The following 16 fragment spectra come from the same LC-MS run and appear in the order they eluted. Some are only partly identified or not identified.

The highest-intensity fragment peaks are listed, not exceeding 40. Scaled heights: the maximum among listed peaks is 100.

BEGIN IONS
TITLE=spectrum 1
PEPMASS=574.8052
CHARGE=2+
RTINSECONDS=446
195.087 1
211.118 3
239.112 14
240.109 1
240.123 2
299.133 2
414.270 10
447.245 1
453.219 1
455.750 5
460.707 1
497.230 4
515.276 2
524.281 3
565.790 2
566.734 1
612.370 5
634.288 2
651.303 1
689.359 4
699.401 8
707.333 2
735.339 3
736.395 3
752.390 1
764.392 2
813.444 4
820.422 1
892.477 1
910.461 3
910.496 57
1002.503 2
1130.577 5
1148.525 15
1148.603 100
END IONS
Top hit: THPNSPTPGIK (confidence 0.99)
From protein: Manganese resistance protein MNR2 (MNR2, P35724)
Annotated peaks: 414.270 -> y4; 612.370 -> y6 +PT; 699.401 -> y7 +S; 813.444 -> y8 +N; 910.496 -> y9 +P; 455.750 -> y9²⁺; 524.281 -> y10²⁺ +H; 239.112 -> b2 +TH; 634.288 -> b6; 735.339 -> b7 +T; 1002.503 -> b10 +PGI; 892.477 -> y9-H2O; 515.276 -> y10-H2O²⁺; 211.118 -> a2; 1148.603 -> p; 299.133 -> int. PNS; 497.230 -> int. PNSPT

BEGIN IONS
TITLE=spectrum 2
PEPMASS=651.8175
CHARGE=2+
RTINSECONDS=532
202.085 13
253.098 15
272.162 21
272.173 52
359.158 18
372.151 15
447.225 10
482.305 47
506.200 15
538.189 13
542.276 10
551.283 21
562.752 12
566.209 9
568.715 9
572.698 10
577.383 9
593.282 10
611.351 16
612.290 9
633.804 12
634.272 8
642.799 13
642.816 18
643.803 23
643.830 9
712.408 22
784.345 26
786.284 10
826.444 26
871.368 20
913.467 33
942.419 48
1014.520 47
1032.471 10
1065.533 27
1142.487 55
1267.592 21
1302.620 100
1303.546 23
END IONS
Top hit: NSSTSNTEPIPR (confidence 0.99)
From protein: Mediator of RNA polymerase II transcription subunit 1 (MED1, Q12321)
Annotated peaks: 272.173 -> y2 +PR; 482.305 -> y4 +PI; 611.351 -> y5 +E; 712.408 -> y6 +T; 826.444 -> y7 +N; 913.467 -> y8 +S; 1014.520 -> y9 +T; 551.283 -> y10²⁺ +S; 202.085 -> b2 +NS; 542.276 -> y10-H2O²⁺; 372.151 -> b4-H2O; 642.816 -> p-H2O²⁺

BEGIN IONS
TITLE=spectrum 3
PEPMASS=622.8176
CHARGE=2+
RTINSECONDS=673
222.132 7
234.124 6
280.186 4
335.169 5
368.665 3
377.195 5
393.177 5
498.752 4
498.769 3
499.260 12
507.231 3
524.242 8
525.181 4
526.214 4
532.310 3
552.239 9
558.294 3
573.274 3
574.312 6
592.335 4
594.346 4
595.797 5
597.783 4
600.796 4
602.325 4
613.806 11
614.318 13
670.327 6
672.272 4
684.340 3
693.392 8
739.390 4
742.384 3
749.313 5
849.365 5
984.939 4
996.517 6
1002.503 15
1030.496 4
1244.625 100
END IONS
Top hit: TFSGIHNDVVR (confidence 0.90)
From protein: Protein DOA1 (DOA1, P36037)
Annotated peaks: 602.325 -> y5; 739.390 -> y6 +H; 996.517 -> y9 +SGI; 498.769 -> y9²⁺; 393.177 -> b4; 613.806 -> p-H2O²⁺; 614.318 -> p-NH3²⁺

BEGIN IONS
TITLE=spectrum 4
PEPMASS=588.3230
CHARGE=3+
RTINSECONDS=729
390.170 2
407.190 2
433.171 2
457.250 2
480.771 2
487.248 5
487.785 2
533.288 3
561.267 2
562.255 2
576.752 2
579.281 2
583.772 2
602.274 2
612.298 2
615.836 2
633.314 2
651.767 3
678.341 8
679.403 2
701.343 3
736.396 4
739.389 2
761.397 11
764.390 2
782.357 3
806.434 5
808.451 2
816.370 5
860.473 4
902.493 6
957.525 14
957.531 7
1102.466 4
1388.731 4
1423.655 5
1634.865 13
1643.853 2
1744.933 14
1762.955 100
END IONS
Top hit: KYDTAVKPVIDDATVK (confidence 0.99)
From protein: Outer spore wall assembly protein SHE10 (SHE10, P53075)
Annotated peaks: 533.288 -> y5; 761.397 -> y7 +ID; 860.473 -> y8 +V; 957.525 -> y9 +P; 736.396 -> y14²⁺; 1634.865 -> y15 +Y; 407.190 -> b3 +KYD; 579.281 -> b5 +TA; 678.341 -> b6 +V; 806.434 -> b7 +K; 615.836 -> b11²⁺; 561.267 -> b5-H2O; 562.255 -> b5-NH3; 1762.955 -> p

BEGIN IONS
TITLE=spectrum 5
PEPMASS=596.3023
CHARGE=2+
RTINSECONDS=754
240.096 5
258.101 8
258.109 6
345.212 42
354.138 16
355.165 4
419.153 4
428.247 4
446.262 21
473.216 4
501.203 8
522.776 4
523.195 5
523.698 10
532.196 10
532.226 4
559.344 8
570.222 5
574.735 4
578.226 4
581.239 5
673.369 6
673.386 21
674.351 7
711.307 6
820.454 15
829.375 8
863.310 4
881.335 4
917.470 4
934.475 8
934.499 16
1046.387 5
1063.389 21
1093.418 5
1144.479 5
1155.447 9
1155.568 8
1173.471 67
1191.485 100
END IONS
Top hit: EQNFNLTPTK (confidence 0.99)
From protein: Transcription initiation factor TFIID subunit 4 (TAF4, P50105)
Annotated peaks: 345.212 -> y3 +PTK; 446.262 -> y4 +T; 559.344 -> y5 +L; 673.386 -> y6 +N; 820.454 -> y7 +F; 934.499 -> y8 +N; 258.109 -> b2 +EQ; 428.247 -> y4-H2O; 917.470 -> y8-NH3; 522.776 -> y9-H2O²⁺; 240.096 -> b2-H2O; 354.138 -> b3-H2O; 501.203 -> b4-H2O; 829.375 -> b7-H2O

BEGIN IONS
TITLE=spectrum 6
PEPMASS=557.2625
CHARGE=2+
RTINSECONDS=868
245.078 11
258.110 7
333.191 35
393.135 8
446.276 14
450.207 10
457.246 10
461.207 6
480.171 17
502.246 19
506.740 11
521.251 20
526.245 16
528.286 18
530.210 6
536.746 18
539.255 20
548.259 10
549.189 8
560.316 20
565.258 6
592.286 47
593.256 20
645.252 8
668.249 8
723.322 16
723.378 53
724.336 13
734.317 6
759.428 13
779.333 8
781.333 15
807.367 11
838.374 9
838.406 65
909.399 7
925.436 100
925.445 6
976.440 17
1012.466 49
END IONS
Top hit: TSSDYNLWK (confidence 0.99)
From protein: Nucleoporin NUP145 (NUP145, P49687)
Annotated peaks: 333.191 -> y2 +WK; 446.276 -> y3 +L; 560.316 -> y4 +N; 723.378 -> y5 +Y; 838.406 -> y6 +D; 925.445 -> y7 +S; 1012.466 -> y8 +S; 506.740 -> y8²⁺; 668.249 -> b6; 781.333 -> b7 +L; 258.110 -> b3-H2O; 548.259 -> p-H2O²⁺; 480.171 -> int. SDYN

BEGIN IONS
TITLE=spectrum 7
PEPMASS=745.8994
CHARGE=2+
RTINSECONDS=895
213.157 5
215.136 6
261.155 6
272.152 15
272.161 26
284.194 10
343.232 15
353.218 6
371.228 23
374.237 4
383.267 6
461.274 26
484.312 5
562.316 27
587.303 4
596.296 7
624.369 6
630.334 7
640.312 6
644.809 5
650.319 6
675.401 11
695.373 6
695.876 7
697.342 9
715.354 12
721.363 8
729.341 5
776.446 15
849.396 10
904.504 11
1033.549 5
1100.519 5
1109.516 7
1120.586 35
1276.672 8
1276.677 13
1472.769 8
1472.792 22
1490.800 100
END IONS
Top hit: TLGVSEQTITSINK (confidence 0.90)
From protein: Protein transport protein BOS1 (BOS1, P25385)
Annotated peaks: 261.155 -> y2 +NK; 374.237 -> y3 +I; 461.274 -> y4 +S; 562.316 -> y5 +T; 675.401 -> y6 +I; 776.446 -> y7 +T; 904.504 -> y8 +Q; 1033.549 -> y9 +E; 1120.586 -> y10 +S; 1276.677 -> y12 +GV; 695.373 -> y13²⁺ +L; 215.136 -> b2 +TL; 272.161 -> b3 +G; 371.228 -> b4 +V; 587.303 -> b6 +SE; 715.354 -> b7 +Q; 630.334 -> y12-NH3²⁺; 353.218 -> b4-H2O; 697.342 -> b7-H2O; 343.232 -> a4; 1490.800 -> p; 695.876 -> y13²⁺ 13C

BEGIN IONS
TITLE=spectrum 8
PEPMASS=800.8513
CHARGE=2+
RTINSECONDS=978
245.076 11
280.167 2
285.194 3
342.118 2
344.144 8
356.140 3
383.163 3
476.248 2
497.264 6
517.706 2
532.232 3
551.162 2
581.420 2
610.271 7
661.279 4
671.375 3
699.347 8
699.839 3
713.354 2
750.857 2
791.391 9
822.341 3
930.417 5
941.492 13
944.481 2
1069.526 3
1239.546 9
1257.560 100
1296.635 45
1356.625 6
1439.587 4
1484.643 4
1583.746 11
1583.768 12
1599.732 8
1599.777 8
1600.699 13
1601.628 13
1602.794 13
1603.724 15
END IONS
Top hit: DEVPTETSEDFGFK (confidence 0.60)
Annotated peaks: 930.417 -> y8; 1257.560 -> y11 +PTE; 1356.625 -> y12 +V; 245.076 -> b2 +DE; 344.144 -> b3 +V; 1239.546 -> y11-H2O; 1600.699 -> p

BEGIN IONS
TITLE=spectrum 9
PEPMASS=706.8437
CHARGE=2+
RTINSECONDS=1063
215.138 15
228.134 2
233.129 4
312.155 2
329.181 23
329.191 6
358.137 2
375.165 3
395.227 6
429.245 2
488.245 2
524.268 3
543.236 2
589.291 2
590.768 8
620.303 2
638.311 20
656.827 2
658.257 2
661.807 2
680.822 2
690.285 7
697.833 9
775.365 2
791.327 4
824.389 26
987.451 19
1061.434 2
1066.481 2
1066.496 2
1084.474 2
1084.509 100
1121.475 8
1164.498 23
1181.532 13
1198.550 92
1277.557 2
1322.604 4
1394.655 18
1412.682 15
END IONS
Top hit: TLNPYWNETFK (confidence 0.99)
From protein: E3 ubiquitin-protein ligase RSP5 (RSP5, P39940)
Annotated peaks: 395.227 -> y3 +TFK; 524.268 -> y4 +E; 638.311 -> y5 +N; 824.389 -> y6 +W; 987.451 -> y7 +Y; 1084.509 -> y8 +P; 1198.550 -> y9 +N; 215.138 -> b2 +TL; 329.181 -> b3 +N; 589.291 -> b5 +PY; 620.303 -> y5-H2O; 1066.496 -> y8-H2O; 590.768 -> y9-H2O²⁺; 312.155 -> b3-NH3; 697.833 -> p-H2O²⁺; 1412.682 -> p; 228.134 -> int. LN; 375.165 -> int. NPY; 488.245 -> int. LNPY; 690.285 -> int. PYWNE; 791.327 -> int. PYWNET

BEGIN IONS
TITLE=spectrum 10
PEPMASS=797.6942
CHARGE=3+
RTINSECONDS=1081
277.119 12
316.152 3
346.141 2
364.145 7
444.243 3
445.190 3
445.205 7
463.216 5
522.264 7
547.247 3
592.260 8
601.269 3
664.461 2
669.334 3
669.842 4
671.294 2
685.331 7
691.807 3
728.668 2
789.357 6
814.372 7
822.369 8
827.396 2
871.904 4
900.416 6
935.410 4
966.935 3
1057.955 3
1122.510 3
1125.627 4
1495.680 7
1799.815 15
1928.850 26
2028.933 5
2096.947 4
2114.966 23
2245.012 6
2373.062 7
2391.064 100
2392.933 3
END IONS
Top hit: FESVEGVFNHSC(cam)AIEYPSYR (confidence 0.99)
From protein: Lanosterol synthase ERG7 (ERG7, P38604)
Annotated peaks: 522.264 -> y4; 685.331 -> y5 +Y; 814.372 -> y6 +E; 691.807 -> y11²⁺; 822.369 -> y13²⁺ +FN; 871.904 -> y14²⁺ +V; 1799.815 -> y15 +G; 900.416 -> y15²⁺; 1928.850 -> y16 +E; 2114.966 -> y18 +SV; 1122.510 -> y19²⁺ +E; 277.119 -> b2 +FE; 364.145 -> b3 +S; 463.216 -> b4 +V; 592.260 -> b5 +E; 789.357 -> b14²⁺; 935.410 -> b16²⁺ +EY; 2096.947 -> y18-H2O; 346.141 -> b3-H2O; 445.205 -> b4-H2O; 2391.064 -> p; 316.152 -> int. ESV; 445.190 -> int. ESVE

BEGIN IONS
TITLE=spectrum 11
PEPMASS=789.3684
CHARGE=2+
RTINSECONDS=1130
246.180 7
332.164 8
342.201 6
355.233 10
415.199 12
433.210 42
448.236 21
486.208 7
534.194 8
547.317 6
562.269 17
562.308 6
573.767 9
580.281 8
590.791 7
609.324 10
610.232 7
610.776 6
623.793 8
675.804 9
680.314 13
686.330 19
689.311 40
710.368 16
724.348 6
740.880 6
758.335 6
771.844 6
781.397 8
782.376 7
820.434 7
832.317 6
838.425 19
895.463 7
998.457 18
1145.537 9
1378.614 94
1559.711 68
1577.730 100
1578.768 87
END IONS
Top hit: TVMTFC(cam)QYVDSVK (confidence 0.99)
From protein: Peptidyl-prolyl cis-trans isomerase CYP8 (CPR8, P53728)
Annotated peaks: 246.180 -> y2 +VK; 448.236 -> y4 +DS; 547.317 -> y5 +V; 710.368 -> y6 +Y; 838.425 -> y7 +Q; 998.457 -> y8 +C(cam); 1145.537 -> y9 +F; 623.793 -> y10²⁺ +T; 689.311 -> y11²⁺ +M; 332.164 -> b3 +TVM; 433.210 -> b4 +T; 580.281 -> b5 +F; 820.434 -> y7-H2O; 680.314 -> y11-H2O²⁺; 415.199 -> b4-H2O; 562.269 -> b5-H2O; 1577.730 -> p

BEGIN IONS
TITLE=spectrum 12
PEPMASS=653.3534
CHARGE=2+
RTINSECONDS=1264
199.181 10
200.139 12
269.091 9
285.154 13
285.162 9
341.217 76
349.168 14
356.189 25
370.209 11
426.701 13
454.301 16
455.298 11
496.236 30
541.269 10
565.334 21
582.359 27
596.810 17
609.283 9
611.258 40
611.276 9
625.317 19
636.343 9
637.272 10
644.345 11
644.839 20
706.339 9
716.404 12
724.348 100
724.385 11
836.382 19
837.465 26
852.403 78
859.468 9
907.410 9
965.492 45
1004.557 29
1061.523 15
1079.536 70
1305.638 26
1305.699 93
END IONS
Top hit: LLNLQIDFSDK (confidence 0.99)
From protein: Transmembrane E3 ubiquitin-protein ligase 1 (TUL1, P36096)
Annotated peaks: 349.168 -> y3 +SDK; 496.236 -> y4 +F; 611.276 -> y5 +D; 724.348 -> y6 +I; 852.403 -> y7 +Q; 426.701 -> y7²⁺; 965.492 -> y8 +L; 1079.536 -> y9 +N; 596.810 -> y10²⁺ +L; 341.217 -> b3 +LLN; 454.301 -> b4 +L; 582.359 -> b5 +Q; 706.339 -> y6-H2O; 1061.523 -> y9-H2O; 565.334 -> b5-NH3; 199.181 -> a2; 644.345 -> p-H2O²⁺; 644.839 -> p-NH3²⁺; 1305.699 -> p; 356.189 -> int. NLQ

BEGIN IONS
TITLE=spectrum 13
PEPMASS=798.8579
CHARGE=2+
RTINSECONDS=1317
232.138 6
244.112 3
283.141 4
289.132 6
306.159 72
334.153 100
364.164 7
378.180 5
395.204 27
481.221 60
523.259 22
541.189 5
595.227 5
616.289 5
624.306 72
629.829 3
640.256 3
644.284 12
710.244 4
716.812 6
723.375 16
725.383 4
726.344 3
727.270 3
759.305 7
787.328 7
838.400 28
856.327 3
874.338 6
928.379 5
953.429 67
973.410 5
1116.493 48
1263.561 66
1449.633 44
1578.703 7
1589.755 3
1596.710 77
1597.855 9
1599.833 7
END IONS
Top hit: FWFYDDVTQYGR (confidence 0.99)
From protein: ATP-dependent bile acid permease (YBT1, P32386)
Annotated peaks: 232.138 -> y2 +GR; 395.204 -> y3 +Y; 523.259 -> y4 +Q; 624.306 -> y5 +T; 723.375 -> y6 +V; 838.400 -> y7 +D; 953.429 -> y8 +D; 1116.493 -> y9 +Y; 1263.561 -> y10 +F; 1449.633 -> y11 +W; 334.153 -> b2 +FW; 481.221 -> b3 +F; 644.284 -> b4 +Y; 759.305 -> b5 +D; 874.338 -> b6 +D; 973.410 -> b7 +V; 378.180 -> y3-NH3; 716.812 -> y11-NH3²⁺; 856.327 -> b6-H2O; 306.159 -> a2; 616.289 -> a4; 1596.710 -> p; 541.189 -> int. FYDD

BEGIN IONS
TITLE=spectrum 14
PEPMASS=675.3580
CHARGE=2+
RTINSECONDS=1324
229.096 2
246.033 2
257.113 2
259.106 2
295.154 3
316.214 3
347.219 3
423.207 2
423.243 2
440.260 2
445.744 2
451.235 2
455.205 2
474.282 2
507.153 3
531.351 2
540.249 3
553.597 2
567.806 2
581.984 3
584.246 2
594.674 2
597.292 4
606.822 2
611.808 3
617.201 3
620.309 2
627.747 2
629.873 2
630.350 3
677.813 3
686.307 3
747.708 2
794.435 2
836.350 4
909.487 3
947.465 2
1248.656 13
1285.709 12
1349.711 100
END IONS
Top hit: TPELM(ox)VDFIIR (confidence 0.60)
Annotated peaks: 909.487 -> y7; 1248.656 -> y10 +PEL; 567.806 -> y9-NH3²⁺; 1349.711 -> p

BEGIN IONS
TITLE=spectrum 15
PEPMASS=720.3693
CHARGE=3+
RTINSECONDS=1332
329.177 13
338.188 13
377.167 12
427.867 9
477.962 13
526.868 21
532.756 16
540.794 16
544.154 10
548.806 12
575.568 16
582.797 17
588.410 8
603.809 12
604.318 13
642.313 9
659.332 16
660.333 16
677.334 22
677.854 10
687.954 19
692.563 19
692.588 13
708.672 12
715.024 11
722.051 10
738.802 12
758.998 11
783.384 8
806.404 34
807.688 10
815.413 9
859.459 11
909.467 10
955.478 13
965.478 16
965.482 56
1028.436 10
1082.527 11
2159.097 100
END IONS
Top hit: FPQQHDVLIQFFQESAPK (confidence 0.90)
From protein: Nucleoporin NUP133 (NUP133, P36161)
Annotated peaks: 659.332 -> y6; 806.404 -> y7 +F; 377.167 -> b6²⁺; 965.482 -> b8 +VL; 603.809 -> b10²⁺ +IQ; 677.334 -> b11²⁺ +F; 642.313 -> y6-NH3; 532.756 -> y9-NH3²⁺

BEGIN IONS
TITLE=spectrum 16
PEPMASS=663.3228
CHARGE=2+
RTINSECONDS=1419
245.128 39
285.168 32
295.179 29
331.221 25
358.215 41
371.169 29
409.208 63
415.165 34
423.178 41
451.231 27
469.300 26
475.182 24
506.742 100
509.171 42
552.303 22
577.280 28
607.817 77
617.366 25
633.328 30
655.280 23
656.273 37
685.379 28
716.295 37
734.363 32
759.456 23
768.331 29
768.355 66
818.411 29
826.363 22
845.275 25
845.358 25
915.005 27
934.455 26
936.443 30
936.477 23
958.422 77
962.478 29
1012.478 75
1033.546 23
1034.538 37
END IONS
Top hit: EALPFIMDDFK (confidence 0.90)
From protein: AP-2 complex subunit beta (APL1, P27351)
Annotated peaks: 409.208 -> y3 +DFK; 655.280 -> y5 +MD; 768.355 -> y6 +I; 1012.478 -> y8 +PF; 506.742 -> y8²⁺; 475.182 -> int. IMDD; 509.171 -> int. MDDF

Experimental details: Sample source (organism): Saccharomyces cerevisiae. Recorded for this sample: strain: BY4741; material: isolated vacuoles; genotype: vps35 deletion; time: stationary phase. Proteins were subjected to digestion with trypsin. Measurements were performed with timsTOF Pro as the instrument.